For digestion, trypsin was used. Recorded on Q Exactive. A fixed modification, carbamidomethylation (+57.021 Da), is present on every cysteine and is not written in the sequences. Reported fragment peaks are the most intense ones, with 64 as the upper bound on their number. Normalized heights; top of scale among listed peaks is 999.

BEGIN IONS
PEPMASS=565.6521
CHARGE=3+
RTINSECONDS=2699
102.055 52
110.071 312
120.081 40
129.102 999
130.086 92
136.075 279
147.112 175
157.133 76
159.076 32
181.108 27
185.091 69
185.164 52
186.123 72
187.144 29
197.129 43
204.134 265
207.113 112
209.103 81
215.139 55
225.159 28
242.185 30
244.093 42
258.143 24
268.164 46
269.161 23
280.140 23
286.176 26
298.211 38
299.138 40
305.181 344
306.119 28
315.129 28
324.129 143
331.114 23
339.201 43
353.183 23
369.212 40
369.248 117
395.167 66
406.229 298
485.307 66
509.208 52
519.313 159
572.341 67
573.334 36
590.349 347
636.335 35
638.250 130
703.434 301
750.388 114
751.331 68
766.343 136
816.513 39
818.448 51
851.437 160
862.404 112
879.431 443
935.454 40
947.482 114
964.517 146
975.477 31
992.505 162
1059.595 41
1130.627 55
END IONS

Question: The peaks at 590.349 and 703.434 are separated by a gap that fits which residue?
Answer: The residue matching the gap of 113.085 is leucine or isoleucine (L/I), residue mass 113.084.

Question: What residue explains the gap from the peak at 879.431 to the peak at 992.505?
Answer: A difference of 113.074 is observed; it matches leucine or isoleucine (L/I), residue mass 113.084.

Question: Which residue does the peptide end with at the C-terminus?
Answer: K, that is, lysine.

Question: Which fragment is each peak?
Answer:
mz,ion
147.112,y(1)
204.134,y(2)
305.181,y(3)
406.229,y(4)
519.313,y(5)
590.349,y(6)
703.434,y(7)
816.513,y(8)
1059.595,y(10)
1130.627,y(11)
242.185,b(2)
750.388,b(7)
879.431,b(8)
992.505,b(9)
129.102,y(1)-H2O
130.086,y(1)-NH3
186.123,y(2)-H2O
572.341,y(6)-H2O
225.159,b(2)-NH3
339.201,b(3)-H2O
862.404,b(8)-NH3
975.477,b(9)-NH3
851.437,a(8)
964.517,a(9)
159.076,int. TG
181.108,int. AH-CO
187.144,int. LT-CO
197.129,int. LT-H2O
209.103,int. AH
215.139,int. LT
244.093,int. NE
268.164,int. ALT-H2O
280.140,int. AHA
286.176,int. ALT
298.211,int. ILA
315.129,int. ANE
324.129,int. DAH
395.167,int. DAHA
102.055,Imm-E
110.071,Imm-H

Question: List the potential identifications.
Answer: LKDAHANEILALTTGK
Assignment confidence: 99%

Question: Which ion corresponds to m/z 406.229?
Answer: At m/z 406.229: y(4), corresponding to the last 4 residues (TTGK), charge 1+.